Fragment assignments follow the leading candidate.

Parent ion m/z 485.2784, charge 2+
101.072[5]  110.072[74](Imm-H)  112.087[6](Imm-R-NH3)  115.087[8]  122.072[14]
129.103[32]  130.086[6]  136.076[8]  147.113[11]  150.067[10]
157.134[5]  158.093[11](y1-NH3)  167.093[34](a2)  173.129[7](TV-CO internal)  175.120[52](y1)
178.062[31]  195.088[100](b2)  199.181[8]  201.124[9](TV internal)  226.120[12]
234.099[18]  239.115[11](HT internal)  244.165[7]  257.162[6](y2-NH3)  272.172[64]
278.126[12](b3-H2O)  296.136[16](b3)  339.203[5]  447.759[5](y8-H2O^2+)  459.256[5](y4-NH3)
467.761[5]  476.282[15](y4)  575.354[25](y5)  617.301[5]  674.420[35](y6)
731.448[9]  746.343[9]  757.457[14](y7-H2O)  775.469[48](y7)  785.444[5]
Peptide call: GHTVVTTVR
Estimated confidence: high
Alternatives: none in contention
Modifications: none | Chemical formula: C41H72N14O13 | Theoretical neutral mass: 968.5403 Da | Matched intensity: 64% | Backbone bonds with an ion: 5 of 8 | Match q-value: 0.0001 | Protein: Ketoreductase (NCU03358, Q7RXD8) | Residues the ladder does not order: G1-H2, T6-V8

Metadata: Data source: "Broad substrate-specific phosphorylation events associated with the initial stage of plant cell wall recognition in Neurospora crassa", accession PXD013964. The sample is from Neurospora crassa. Experimental condition: strain: FGSC 2489; genotype: wild type; medium: Vogel's salts, pre-grown on 2% sucrose; treatment: D-xylose; dose: 2 mM; time: 2 minute. Proteins were subjected to digestion with trypsin. Acquisition instrument: Q Exactive.